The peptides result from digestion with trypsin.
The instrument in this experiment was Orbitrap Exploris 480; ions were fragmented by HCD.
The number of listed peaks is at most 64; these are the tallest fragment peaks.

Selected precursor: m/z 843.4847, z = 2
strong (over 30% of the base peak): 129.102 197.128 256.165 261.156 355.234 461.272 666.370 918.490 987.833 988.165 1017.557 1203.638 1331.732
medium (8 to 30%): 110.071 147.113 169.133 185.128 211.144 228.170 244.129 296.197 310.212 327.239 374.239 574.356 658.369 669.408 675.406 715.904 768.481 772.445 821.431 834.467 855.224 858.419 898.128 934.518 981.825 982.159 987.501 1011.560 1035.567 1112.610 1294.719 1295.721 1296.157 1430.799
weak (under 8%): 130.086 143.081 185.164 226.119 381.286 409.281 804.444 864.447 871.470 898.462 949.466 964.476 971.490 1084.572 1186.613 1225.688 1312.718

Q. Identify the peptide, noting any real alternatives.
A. AALVKWVNETISINK
Confidence: 99%
Runners-up: none in contention

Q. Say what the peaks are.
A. 129.102 = y(1)-H2O | 130.086 = y(1)-NH3 | 143.081 = b(2) | 147.113 = y(1) | 185.128 = int(AL) | 228.170 = a(3) | 244.129 = y(2)-NH3 | 256.165 = b(3) | 261.156 = y(2) | 327.239 = a(4) | 355.234 = b(4) | 374.239 = y(3) | 461.272 = y(4) | 574.356 = y(5) | 666.370 = y(11)++ | 669.408 = b(6) | 675.406 = y(6) | 715.904 = y(12)++ | 768.481 = b(7) | 772.445 = y(13)++ | 804.444 = y(7) | 918.490 = y(8) | 1011.560 = b(9) | 1017.557 = y(9) | 1112.610 = b(10) | 1186.613 = y(10)-NH3 | 1203.638 = y(10) | 1225.688 = b(11) | 1294.719 = b(12)-H2O | 1295.721 = b(12)-H2O 13C | 1312.718 = b(12) | 1331.732 = y(11) | 1430.799 = y(12)
Likely also present: VPVLPGDTPESLHARIQEQEHTLYPAMIAR [z=4] - 197.128 = b(2) | 296.197 = b(3) | 409.281 = b(4) | 658.369 = y(6) | 821.431 = y(7) | 934.518 = y(8) | 1035.567 = y(9)